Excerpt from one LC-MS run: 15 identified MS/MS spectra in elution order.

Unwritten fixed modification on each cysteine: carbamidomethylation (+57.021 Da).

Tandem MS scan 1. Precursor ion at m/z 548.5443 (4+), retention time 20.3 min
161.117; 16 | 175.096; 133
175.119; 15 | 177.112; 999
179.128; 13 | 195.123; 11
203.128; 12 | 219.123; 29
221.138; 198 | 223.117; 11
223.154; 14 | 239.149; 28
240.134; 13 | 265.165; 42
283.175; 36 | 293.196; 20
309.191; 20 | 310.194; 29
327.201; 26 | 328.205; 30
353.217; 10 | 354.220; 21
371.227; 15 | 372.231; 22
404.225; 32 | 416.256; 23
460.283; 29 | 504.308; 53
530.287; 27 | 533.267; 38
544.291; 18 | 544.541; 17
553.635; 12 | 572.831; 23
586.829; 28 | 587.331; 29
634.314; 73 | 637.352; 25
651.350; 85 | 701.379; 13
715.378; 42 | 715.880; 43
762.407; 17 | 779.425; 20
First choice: RSSWRVISSIEQKTEASAR, probability 90%
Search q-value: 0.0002
Annotated peaks:
175.12: y1
404.23: y4
533.27: y5
634.31: y6
762.41: y7
530.29: b9²⁺
586.83: b10²⁺
651.35: b11²⁺
715.38: b12²⁺
779.43: b13²⁺
553.64: b14³⁺
544.29: p-NH3⁴⁺
544.54: p-NH3⁴⁺ isotope
587.33: b10²⁺ isotope
715.88: b12²⁺ isotope

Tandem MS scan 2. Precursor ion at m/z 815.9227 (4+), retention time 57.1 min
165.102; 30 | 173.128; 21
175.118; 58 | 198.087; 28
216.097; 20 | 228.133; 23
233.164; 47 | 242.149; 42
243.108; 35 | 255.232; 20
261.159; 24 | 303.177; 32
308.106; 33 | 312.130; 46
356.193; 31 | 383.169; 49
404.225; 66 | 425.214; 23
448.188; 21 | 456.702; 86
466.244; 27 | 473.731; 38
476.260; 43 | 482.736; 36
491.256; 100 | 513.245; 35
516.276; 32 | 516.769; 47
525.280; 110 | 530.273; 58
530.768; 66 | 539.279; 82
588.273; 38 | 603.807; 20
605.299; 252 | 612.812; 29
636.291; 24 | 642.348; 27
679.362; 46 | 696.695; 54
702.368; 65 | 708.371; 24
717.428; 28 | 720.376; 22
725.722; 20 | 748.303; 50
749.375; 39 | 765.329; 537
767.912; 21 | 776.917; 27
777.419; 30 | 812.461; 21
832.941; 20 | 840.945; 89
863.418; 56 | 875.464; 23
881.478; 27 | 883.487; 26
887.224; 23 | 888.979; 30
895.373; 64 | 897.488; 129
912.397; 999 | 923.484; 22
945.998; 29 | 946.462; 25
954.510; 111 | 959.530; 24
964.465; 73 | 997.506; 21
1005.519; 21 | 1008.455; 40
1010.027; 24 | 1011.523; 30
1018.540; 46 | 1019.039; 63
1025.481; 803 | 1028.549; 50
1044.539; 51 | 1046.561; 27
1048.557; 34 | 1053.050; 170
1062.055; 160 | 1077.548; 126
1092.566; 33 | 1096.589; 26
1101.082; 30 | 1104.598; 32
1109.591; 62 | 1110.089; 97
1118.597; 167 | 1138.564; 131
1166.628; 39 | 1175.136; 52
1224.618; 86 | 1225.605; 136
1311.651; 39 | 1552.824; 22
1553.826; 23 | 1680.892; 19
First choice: [Gln->pyro-Glu]-QKVHCLNTLFSKLQINQSIIFCNSTQR, probability 99%
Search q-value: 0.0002
Annotated peaks:
175.12: y1
303.18: y2
404.23: y3
491.26: y4
605.30: y5
765.33: y6
383.17: y6²⁺
912.40: y7
456.70: y7²⁺
1025.48: y8
513.25: y8²⁺
1138.56: y9
1225.61: y10
1092.57: y18²⁺
476.26: b4
636.29: b5
749.38: b6
863.42: b7
964.47: b8
482.74: b8²⁺
1077.55: b9
539.28: b9²⁺
1224.62: b10
612.81: b10²⁺
1311.65: b11
720.38: b12²⁺
1552.82: b13
776.92: b13²⁺
1680.89: b14
840.95: b14²⁺
897.49: b15²⁺
954.51: b16²⁺
1018.54: b17²⁺
679.36: b17³⁺
1062.06: b18²⁺
708.37: b18³⁺
1118.60: b19²⁺
1175.14: b20²⁺
588.27: y5-NH3
748.30: y6-NH3
895.37: y7-NH3
448.19: y7-NH3²⁺
1008.46: y8-NH3
946.46: b8-H2O
473.73: b8-H2O²⁺
530.27: b9-H2O²⁺
530.77: b9-NH3²⁺
603.81: b10-H2O²⁺
767.91: b13-H2O²⁺
888.98: b15-NH3²⁺
946.00: b16-NH3²⁺
1010.03: b17-NH3²⁺
1053.05: b18-H2O²⁺
1109.59: b19-H2O²⁺
1110.09: b19-NH3²⁺
1166.63: b20-NH3²⁺
198.09: int. NT-H2O
216.10: int. NT
228.13: int. LN
233.16: int. LF-CO
242.15: int. LQ
243.11: int. NQ
261.16: int. LF
308.11: int. FC
356.19: int. QIN
777.42: b13²⁺ isotope
1019.04: b17²⁺ isotope
1553.83: b13 isotope

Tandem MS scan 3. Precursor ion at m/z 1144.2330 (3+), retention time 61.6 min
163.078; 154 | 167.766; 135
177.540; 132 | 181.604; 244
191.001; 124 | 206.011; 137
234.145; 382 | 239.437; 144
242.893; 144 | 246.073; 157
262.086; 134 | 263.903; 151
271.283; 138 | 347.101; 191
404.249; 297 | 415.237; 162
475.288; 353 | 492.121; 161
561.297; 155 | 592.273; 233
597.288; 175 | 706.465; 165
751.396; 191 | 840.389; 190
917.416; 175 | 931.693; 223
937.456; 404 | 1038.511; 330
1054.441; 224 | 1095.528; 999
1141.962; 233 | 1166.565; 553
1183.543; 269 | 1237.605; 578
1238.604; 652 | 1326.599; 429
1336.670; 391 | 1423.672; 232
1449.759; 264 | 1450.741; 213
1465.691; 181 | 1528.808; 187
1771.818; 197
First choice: DFIKNM[Oxidation]ITGTSQADCAVLIVAAGTGEFEAGISK, probability 90%
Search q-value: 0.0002
Annotated peaks:
234.15: y2
404.25: y4
475.29: y5
751.40: y7
937.46: y9
1038.51: y10
1095.53: y11
1166.57: y12
1237.61: y13
1336.67: y14
1449.76: y15
1423.67: b13
1238.60: b24-H2O²⁺
262.09: int. NM[Oxidation]
347.10: int. ADC

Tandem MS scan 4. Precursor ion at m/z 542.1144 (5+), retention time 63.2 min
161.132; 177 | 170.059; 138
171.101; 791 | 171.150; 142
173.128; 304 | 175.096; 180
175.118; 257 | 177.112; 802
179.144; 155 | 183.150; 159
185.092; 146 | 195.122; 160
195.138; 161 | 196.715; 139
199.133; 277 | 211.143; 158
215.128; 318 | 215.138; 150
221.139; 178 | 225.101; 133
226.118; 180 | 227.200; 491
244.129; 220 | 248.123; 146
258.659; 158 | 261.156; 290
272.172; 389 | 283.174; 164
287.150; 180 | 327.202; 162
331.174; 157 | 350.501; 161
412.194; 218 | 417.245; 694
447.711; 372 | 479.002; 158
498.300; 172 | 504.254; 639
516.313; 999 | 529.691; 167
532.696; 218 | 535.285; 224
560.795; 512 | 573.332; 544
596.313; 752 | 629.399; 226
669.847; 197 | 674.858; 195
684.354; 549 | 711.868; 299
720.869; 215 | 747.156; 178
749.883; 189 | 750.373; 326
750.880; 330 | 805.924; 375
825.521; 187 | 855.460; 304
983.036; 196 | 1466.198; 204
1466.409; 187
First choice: NGQTREHALLAFTLGVKQLIVGVNK, probability 90%
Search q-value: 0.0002
Annotated peaks:
261.16: y2
417.25: y4
516.31: y5
258.66: y5²⁺
629.40: y6
412.19: b7²⁺
447.71: b8²⁺
504.25: b9²⁺
560.80: b10²⁺
596.31: b11²⁺
669.85: b12²⁺
983.04: b18²⁺
244.13: y2-NH3

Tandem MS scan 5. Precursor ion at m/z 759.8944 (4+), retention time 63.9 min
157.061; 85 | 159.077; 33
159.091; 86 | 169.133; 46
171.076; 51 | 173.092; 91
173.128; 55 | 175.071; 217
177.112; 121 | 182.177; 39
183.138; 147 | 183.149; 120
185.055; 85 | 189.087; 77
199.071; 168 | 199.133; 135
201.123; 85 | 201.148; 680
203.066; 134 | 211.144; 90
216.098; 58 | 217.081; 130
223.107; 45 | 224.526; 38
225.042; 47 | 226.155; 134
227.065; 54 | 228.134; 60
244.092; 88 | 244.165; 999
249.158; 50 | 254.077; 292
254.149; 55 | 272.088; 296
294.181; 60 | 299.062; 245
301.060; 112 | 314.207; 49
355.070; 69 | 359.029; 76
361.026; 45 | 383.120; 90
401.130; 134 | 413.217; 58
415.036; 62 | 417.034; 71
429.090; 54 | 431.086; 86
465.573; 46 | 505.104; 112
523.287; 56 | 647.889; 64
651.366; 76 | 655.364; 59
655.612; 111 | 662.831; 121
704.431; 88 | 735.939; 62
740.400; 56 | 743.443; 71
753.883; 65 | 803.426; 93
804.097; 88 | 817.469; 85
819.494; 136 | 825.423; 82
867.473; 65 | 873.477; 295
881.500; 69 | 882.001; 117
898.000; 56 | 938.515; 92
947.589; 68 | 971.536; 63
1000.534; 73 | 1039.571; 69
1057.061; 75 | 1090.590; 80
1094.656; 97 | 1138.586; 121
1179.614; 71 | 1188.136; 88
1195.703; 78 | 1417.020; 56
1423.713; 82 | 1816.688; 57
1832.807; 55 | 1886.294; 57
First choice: DSSEPLTQTHFIAEGEVTFKSLLYVPK, probability 90%
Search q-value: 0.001
Annotated peaks:
244.17: y2
819.49: y7
947.59: y8
1094.66: y9
1195.70: y10
647.89: y11²⁺
1039.57: y18²⁺
803.43: y21³⁺
873.48: y23³⁺
203.07: b2
226.16: y2-H2O
185.06: b2-H2O
272.09: b3-H2O
401.13: b4-H2O
175.07: a2
314.21: int. SLL

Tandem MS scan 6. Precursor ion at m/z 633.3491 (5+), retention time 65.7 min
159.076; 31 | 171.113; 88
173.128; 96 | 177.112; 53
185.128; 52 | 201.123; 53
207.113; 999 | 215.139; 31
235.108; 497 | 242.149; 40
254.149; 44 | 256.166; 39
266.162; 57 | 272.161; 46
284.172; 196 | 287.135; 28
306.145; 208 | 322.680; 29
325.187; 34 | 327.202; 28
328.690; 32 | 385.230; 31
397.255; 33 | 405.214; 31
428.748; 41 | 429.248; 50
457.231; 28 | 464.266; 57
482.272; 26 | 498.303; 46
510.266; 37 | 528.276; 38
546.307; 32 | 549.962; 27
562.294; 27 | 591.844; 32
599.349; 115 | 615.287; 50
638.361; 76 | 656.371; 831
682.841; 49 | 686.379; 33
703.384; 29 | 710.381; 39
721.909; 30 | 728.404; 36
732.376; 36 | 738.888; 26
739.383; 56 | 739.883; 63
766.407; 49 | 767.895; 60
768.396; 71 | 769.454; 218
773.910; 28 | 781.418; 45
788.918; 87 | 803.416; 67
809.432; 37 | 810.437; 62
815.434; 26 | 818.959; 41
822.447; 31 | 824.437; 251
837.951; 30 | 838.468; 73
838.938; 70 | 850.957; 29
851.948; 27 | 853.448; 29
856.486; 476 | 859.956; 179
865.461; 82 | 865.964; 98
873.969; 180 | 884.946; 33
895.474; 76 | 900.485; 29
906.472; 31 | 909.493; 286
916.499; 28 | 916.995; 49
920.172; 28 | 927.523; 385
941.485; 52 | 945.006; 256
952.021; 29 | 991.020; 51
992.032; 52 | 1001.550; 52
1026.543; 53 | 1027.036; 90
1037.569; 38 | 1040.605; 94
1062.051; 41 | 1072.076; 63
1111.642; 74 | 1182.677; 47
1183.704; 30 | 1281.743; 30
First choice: AYAVTGQTYSRKVDVEIVAALASLGTTIHK, probability 99%
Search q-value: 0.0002
Annotated peaks:
284.17: y2
397.26: y3
498.30: y4
599.35: y5
656.37: y6
328.69: y6²⁺
769.45: y7
385.23: y7²⁺
856.49: y8
428.75: y8²⁺
927.52: y9
464.27: y9²⁺
1040.61: y10
1111.64: y11
1182.68: y12
591.84: y12²⁺
1281.74: y13
920.17: y26³⁺
235.11: b2
306.15: b3
405.21: b4
884.95: b16²⁺
941.49: b17²⁺
991.02: b18²⁺
1026.54: b19²⁺
1062.05: b20²⁺
266.16: y2-H2O
638.36: y6-H2O
838.47: y8-H2O
207.11: a2
159.08: int. TG
171.11: int. AV
173.13: int. VT-CO
185.13: int. AL
201.12: int. VT
215.14: int. TI
242.15: int. VAA
254.15: int. AVT-H2O
256.17: int. AAL
272.16: int. AVT
287.14: int. TGQ
327.20: int. AALA
457.23: int. DVEI
1027.04: b19²⁺ isotope

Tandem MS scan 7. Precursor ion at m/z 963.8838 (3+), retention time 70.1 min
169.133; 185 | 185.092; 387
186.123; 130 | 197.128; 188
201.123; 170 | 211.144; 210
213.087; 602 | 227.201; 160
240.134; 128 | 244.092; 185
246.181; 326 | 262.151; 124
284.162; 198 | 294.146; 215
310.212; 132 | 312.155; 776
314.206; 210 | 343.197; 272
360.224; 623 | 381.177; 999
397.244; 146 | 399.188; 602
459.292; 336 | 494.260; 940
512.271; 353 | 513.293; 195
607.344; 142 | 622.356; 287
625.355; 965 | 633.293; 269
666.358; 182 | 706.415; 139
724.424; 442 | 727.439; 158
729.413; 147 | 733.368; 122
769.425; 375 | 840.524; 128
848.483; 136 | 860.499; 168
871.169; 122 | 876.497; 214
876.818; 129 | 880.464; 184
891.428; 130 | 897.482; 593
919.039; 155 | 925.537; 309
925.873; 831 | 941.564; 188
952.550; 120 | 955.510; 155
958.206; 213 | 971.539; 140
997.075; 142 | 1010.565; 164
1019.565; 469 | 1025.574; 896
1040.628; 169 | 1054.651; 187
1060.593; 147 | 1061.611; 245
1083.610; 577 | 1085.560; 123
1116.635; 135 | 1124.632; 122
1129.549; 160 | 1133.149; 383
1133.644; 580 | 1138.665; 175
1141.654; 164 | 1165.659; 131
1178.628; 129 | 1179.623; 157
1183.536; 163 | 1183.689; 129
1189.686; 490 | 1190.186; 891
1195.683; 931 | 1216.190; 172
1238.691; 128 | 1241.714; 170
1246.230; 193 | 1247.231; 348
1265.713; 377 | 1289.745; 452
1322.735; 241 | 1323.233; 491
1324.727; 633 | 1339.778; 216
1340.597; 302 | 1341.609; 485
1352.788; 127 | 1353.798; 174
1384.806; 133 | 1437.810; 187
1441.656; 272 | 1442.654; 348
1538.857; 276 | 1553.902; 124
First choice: DPVSILVKKEELTLEGIKQFYVNVK, probability 99%
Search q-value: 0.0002
Annotated peaks:
246.18: y2
360.22: y3
459.29: y4
622.36: y5
769.43: y6
897.48: y7
1025.57: y8
513.29: y8²⁺
1138.67: y9
1195.68: y10
1324.73: y11
1437.81: y12
1538.86: y13
955.51: y16²⁺
1019.57: y17²⁺
1083.61: y18²⁺
1133.15: y19²⁺
1189.69: y20²⁺
1246.23: y21²⁺
1289.75: y22²⁺
925.54: y24³⁺
213.09: b2
312.16: b3
399.19: b4
512.27: b5
625.36: b6
724.42: b7
1238.69: b11
876.50: b16²⁺
997.08: b18²⁺
1265.71: b22²⁺
1322.74: b23²⁺
343.20: y3-NH3
880.46: y7-NH3
1010.57: y17-H2O²⁺
1124.63: y19-NH3²⁺
294.15: b3-H2O
381.18: b4-H2O
494.26: b5-H2O
607.34: b6-H2O
706.42: b7-H2O
185.09: a2
284.16: a3
958.21: p-NH3³⁺
169.13: int. PV-CO
197.13: int. PV
201.12: int. SI
314.21: int. SIL
397.24: int. PVSI
925.87: y24³⁺ isotope
1133.64: y19²⁺ isotope
1190.19: y20²⁺ isotope
1323.23: b23²⁺ isotope

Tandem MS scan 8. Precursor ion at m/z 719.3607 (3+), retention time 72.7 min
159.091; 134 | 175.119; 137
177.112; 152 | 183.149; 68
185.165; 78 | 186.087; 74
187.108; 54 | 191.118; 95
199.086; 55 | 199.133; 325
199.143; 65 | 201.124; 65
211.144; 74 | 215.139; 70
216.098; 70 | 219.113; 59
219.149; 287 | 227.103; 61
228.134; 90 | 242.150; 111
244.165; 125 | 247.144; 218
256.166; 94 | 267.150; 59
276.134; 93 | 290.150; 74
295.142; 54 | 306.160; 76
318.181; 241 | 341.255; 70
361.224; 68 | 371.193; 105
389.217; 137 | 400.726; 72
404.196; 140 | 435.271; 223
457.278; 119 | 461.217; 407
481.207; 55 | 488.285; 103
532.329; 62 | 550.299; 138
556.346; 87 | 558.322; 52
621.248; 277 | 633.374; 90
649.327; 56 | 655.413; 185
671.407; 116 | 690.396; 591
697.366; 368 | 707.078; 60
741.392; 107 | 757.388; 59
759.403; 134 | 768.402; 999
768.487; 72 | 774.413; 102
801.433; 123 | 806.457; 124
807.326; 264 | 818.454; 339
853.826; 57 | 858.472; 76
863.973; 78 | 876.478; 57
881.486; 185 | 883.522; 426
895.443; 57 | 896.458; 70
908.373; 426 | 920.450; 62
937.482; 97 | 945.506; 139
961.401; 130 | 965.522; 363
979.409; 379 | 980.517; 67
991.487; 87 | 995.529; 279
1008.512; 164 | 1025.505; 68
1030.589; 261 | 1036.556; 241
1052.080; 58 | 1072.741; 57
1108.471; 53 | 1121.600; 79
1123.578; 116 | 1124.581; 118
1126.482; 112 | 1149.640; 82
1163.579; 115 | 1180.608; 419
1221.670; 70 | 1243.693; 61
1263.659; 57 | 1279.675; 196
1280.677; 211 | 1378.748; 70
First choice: ASGKLVVLDFFATWCGPCK, probability 99%
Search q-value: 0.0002
Annotated peaks:
404.20: y3
461.22: y4
621.25: y5
807.33: y6
908.37: y7
979.41: y8
1126.48: y9
216.10: b3
457.28: b5
556.35: b6
655.41: b7
883.52: b9
1030.59: b10
961.40: y8-H2O
481.21: y8-H2O²⁺
1108.47: y9-H2O
759.40: b14-H2O²⁺
341.26: int. KLV
159.09: imm(W)
Probably co-isolated: AALLNQYYALAFQGTLIMR/3 at m/z 719.72, with y1 175.12, b3 256.17, y2 306.16, y4 532.33, y5 633.37, y6 690.40, b7 774.41, y7 818.45, b8 937.48, y8 965.52, b9 1008.51, y9 1036.56, b10 1121.60, y10 1149.64

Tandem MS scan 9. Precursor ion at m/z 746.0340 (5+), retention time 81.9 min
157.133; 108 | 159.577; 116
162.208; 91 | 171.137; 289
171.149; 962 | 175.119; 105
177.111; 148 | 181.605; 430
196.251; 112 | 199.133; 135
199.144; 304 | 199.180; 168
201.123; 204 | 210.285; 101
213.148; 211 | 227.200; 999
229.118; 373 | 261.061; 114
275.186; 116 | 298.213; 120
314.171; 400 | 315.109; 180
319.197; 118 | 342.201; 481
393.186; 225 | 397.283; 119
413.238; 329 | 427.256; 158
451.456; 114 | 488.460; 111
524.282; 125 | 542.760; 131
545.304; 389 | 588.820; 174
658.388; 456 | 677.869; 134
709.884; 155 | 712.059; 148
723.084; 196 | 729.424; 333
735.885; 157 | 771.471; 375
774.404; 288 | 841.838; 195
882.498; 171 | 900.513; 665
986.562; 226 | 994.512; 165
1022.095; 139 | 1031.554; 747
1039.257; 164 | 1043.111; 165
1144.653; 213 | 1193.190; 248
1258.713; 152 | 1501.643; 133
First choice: VVDLLAPYAKGGKIGLFGGAGVGKTVLIMELINNVAK, probability 90%
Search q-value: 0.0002
Annotated peaks:
545.30: y5
658.39: y6
771.47: y7
900.51: y8
1031.55: y9
729.42: y13²⁺
1039.26: y31³⁺
199.14: b2
314.17: b3
427.26: b4
201.12: y2-NH3
882.50: y8-H2O
171.15: a2
298.21: int. LLA
342.20: int. DLL
413.24: int. DLLA

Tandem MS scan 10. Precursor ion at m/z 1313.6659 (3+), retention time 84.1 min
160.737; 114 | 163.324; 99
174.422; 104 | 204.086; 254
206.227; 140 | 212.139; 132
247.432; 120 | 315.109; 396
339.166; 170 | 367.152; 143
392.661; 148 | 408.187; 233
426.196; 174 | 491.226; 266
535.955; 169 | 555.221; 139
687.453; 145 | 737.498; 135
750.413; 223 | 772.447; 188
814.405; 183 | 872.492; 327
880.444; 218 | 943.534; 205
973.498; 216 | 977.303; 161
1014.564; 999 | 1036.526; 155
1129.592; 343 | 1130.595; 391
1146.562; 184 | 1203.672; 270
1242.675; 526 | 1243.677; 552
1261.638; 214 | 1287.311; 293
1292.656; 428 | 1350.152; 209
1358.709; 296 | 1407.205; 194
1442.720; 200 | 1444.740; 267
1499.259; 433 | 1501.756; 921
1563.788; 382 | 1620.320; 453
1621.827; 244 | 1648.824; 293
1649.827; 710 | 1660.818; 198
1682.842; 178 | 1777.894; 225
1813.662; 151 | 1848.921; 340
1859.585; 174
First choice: [Gln->pyro-Glu]-QVAGSM[Oxidation]KLELAQYREVAAFAQFGSDLDAATQQLLNR, probability 90%
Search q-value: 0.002
Annotated peaks:
872.49: y7
943.53: y8
1014.56: y9
1129.59: y10
1242.68: y11
1444.74: y13
1501.76: y14
1648.82: y15
339.17: b4
426.20: b5
814.41: b8
408.19: b5-H2O
555.22: b6-H2O
750.41: b8-CH4SO
1130.60: y10 isotope
1243.68: y11 isotope

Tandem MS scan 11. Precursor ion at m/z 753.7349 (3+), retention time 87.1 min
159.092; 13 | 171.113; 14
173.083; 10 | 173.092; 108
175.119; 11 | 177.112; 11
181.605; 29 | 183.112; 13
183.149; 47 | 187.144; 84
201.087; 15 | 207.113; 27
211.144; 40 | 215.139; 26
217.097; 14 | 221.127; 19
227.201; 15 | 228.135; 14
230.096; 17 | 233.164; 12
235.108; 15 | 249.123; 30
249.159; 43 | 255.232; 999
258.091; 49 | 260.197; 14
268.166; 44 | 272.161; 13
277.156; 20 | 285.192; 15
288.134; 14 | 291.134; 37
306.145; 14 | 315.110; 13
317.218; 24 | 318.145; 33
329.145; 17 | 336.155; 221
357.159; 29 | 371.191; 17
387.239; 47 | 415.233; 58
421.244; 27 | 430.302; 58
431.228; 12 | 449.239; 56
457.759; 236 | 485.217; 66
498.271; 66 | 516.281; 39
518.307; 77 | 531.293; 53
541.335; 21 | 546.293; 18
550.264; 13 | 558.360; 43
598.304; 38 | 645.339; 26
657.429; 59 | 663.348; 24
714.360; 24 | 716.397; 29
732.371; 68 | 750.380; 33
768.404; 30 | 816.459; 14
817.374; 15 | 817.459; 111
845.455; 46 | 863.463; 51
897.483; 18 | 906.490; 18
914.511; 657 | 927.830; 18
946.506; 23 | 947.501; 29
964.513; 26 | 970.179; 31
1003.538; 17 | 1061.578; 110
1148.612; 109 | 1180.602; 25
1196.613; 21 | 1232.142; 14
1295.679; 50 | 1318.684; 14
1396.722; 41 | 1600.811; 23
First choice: TAYLPLGFTFSFPCVQLGLK, probability 99%
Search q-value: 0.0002
Annotated peaks:
260.20: y2
317.22: y3
430.30: y4
558.36: y5
657.43: y6
817.46: y7
914.51: y8
457.76: y8²⁺
1061.58: y9
531.29: y9²⁺
1148.61: y10
1295.68: y11
1396.72: y12
1600.81: y14
173.09: b2
336.16: b3
449.24: b4
546.29: b5
716.40: b7
863.46: b8
964.51: b9
541.34: y5-NH3
897.48: y8-NH3
318.15: b3-H2O
431.23: b4-H2O
845.46: b8-H2O
946.51: b9-H2O
1180.60: b11-H2O
421.24: a4
171.11: int. LG
183.15: int. LP-CO
207.11: int. AY-CO
211.14: int. LP
221.13: int. FT-CO
228.14: int. VQ
230.10: int. PC-CO
235.11: int. AY
249.12: int. FT
249.16: int. YL-CO
258.09: int. PC
268.17: int. PLG
277.16: int. YL
288.13: int. GFT-H2O
306.15: int. GFT
357.16: int. PCV
415.23: int. PLGF
485.22: int. PCVQ
516.28: int. PLGFT
598.30: int. PCVQL
663.35: int. PLGFTF

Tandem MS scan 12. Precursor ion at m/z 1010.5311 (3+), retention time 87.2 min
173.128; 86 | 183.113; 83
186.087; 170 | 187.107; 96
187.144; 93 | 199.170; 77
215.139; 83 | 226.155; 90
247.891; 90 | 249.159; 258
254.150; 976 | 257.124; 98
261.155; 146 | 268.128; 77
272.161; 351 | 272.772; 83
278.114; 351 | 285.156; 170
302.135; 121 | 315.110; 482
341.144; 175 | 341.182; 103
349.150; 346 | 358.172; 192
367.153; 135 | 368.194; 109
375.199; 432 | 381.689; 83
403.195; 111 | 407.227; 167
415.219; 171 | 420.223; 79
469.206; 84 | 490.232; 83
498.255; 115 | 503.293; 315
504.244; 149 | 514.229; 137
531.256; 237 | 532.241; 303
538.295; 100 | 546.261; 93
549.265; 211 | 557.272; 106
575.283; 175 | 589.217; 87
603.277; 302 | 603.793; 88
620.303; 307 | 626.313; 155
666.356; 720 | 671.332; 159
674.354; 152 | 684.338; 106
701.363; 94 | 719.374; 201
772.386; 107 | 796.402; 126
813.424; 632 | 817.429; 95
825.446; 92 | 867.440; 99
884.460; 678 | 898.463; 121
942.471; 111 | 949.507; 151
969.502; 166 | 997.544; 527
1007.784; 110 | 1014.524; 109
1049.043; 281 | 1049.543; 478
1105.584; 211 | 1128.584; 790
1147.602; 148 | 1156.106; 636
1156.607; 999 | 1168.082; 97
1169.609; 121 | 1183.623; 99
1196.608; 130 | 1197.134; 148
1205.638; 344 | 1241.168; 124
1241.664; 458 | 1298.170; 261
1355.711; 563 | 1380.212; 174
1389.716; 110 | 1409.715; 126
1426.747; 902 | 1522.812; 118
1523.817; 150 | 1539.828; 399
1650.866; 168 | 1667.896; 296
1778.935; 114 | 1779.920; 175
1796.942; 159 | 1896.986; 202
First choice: ASLYNAVTLAETQQLANLMLAFYKNNK, probability 99%
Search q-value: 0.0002
Annotated peaks:
261.16: y2
375.20: y3
503.29: y4
666.36: y5
813.42: y6
884.46: y7
997.54: y8
1128.58: y9
1241.66: y10
1355.71: y11
1426.75: y12
1539.83: y13
1667.90: y14
1896.99: y16
1049.04: y18²⁺
1105.58: y19²⁺
1156.11: y20²⁺
1205.64: y21²⁺
1241.17: y22²⁺
1298.17: y23²⁺
272.16: b3
549.27: b5
620.30: b6
719.37: b7
358.17: y3-NH3
796.40: y6-NH3
867.44: y7-NH3
1409.72: y12-NH3
1522.81: y13-NH3
1650.87: y14-NH3
1778.94: y15-NH3
1147.60: y20-NH3²⁺
1197.13: y21-NH3²⁺
254.15: b3-H2O
531.26: b5-H2O
532.24: b5-NH3
603.28: b6-NH3
701.36: b7-H2O
186.09: int. NA
187.14: int. TL-CO
215.14: int. TL
257.12: int. QQ
278.11: int. YN
285.16: int. NAV
302.14: int. AET
349.15: int. YNA
415.22: int. TLAE
1049.54: y18²⁺ isotope
1156.61: y20²⁺ isotope
1523.82: y13-NH3 isotope

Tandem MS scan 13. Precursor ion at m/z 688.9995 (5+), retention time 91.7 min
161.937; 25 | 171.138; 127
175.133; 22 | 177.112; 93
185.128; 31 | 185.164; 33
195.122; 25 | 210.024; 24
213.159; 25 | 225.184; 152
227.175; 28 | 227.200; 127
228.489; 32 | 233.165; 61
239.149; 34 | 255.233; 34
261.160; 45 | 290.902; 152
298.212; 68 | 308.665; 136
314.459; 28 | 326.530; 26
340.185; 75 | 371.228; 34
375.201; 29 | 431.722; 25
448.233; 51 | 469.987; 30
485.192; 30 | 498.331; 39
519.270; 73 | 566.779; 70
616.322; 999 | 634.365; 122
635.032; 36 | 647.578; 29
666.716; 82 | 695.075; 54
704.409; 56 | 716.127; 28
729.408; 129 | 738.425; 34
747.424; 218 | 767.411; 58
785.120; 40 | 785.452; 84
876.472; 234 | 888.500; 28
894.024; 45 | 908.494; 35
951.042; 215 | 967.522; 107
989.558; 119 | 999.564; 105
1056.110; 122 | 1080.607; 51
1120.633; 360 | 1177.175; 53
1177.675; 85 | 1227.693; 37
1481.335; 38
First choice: LIEQKKAQLVVIAHDVDPLELVLFLPALCR, probability 90%
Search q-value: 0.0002
Annotated peaks:
448.23: y3
519.27: y4
616.32: y5
308.67: y5²⁺
729.41: y6
876.47: y7
989.56: y8
227.18: b2
951.04: b17²⁺
634.37: b17³⁺
999.56: b18²⁺
666.72: b18³⁺
1056.11: b19²⁺
704.41: b19³⁺
1120.63: b20²⁺
747.42: b20³⁺
1177.18: b21²⁺
785.12: b21³⁺
185.16: int. LV-CO
213.16: int. LV
233.17: int. LF-CO
261.16: int. LF
340.19: int. PLE
785.45: b21³⁺ isotope
1177.68: b21²⁺ isotope
Probably co-isolated: LALLSLFGVLM[Oxidation]GK/2 at m/z 689.41, with b2 185.13, b3 298.21, b5 498.33, y7 767.41, y9 967.52, y10 1080.61

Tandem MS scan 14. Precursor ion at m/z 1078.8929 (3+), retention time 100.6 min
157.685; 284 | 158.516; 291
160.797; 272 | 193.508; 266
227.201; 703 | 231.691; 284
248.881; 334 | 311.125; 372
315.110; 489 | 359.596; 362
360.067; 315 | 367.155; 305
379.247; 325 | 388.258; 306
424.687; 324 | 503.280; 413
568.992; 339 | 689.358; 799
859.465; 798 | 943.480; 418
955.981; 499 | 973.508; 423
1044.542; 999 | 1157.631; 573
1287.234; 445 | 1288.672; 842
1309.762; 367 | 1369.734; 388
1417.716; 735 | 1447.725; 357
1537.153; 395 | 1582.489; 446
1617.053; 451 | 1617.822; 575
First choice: GPEFATTLTKLETDLTVEMLANGLWDQLK, probability 90%
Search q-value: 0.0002
Annotated peaks:
388.26: y3
503.28: y4
689.36: y5
859.47: y7
973.51: y8
1044.54: y9
1157.63: y10
1417.72: y12
1288.67: b12
1617.82: b15

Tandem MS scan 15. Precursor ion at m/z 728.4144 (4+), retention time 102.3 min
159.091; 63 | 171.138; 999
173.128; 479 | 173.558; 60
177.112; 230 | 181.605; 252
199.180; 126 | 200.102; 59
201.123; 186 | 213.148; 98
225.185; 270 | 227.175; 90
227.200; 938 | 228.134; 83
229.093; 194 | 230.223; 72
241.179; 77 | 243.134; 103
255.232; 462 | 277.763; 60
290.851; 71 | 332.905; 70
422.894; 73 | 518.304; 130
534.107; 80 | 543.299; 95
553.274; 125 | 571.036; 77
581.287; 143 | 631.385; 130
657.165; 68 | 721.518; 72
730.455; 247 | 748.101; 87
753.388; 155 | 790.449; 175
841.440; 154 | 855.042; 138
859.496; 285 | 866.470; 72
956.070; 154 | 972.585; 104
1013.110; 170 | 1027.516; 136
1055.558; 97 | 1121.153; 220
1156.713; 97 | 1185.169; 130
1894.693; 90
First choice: SINNLETDLSDGLRLIALIEVLSQKR, probability 90%
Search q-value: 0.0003
Annotated peaks:
518.30: y4
631.39: y5
730.46: y6
859.50: y7
972.59: y8
855.04: y15²⁺
956.07: y17²⁺
1185.17: y21²⁺
790.45: y21³⁺
201.12: b2
173.13: a2

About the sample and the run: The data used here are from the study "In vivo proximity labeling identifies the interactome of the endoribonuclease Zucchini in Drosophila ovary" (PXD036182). The sample under study is from Drosophila melanogaster. Sample conditions: material: ovary; extract: streptavidin-enriched biotinylated peptides. Enzyme: trypsin. MS instrument: Orbitrap Eclipse | fragmentation: HCD.